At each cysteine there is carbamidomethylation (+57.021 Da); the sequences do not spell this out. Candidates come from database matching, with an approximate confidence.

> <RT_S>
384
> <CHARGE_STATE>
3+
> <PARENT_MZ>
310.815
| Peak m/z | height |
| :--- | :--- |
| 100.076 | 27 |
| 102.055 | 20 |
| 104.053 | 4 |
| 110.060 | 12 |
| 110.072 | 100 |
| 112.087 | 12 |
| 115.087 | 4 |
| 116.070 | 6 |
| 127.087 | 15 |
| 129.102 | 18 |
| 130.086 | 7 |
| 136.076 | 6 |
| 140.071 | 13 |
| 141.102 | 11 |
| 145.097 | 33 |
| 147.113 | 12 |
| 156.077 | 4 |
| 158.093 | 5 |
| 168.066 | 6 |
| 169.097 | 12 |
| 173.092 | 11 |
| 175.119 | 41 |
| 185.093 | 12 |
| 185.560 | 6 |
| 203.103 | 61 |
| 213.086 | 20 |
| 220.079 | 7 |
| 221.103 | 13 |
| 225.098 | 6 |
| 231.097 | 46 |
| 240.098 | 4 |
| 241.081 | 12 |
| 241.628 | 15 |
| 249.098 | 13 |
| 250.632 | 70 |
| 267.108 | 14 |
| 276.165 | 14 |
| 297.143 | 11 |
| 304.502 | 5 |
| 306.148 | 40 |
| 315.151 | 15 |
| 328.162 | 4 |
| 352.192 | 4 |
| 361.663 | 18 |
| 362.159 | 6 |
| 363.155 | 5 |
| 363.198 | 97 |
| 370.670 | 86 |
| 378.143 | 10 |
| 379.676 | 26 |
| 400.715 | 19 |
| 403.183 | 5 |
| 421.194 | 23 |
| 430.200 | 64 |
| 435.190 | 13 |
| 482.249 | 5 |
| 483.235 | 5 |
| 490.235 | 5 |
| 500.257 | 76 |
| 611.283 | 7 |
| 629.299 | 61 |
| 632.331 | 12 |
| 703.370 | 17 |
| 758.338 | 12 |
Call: ATEEHSTR - firm
Theoretical neutral mass: 929.4203 Da | Explained intensity: 74% | Bond coverage: 7 of 7 | Protein: Bcl-2-associated transcription factor 1 (BCLAF1, Q9NYF8) | Organism: Homo sapiens | Precursor neutral mass: 929.423 Da
Peak identities: y1 at 175.119; y2 at 276.165; y3 at 363.198; y4 at 500.257; y4(2+) at 250.632; y5 at 629.299; y5(2+) at 315.151; y6 at 758.338; y6(2+) at 379.676; y7(2+) at 430.200; b2 at 173.092; y1-NH3 at 158.093; y4-H2O at 482.249; y4-NH3 at 483.235; y4-H2O(2+) at 241.628; y5-H2O at 611.283; y5-H2O(2+) at 306.148; y6-H2O(2+) at 370.670; y7-H2O(2+) at 421.194; a2 at 145.097; internal-TE-CO at 203.103; internal-TE-H2O at 213.086; internal-HS at 225.098; internal-TE at 231.097; internal-EH-H2O at 249.098; internal-EH at 267.108; imm. E at 102.055; imm. H at 110.072; imm. R-NH3 at 112.087

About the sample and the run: Organism(s): Homo sapiens. The enzyme used for digestion was trypsin. How were the ions fragmented? By HCD.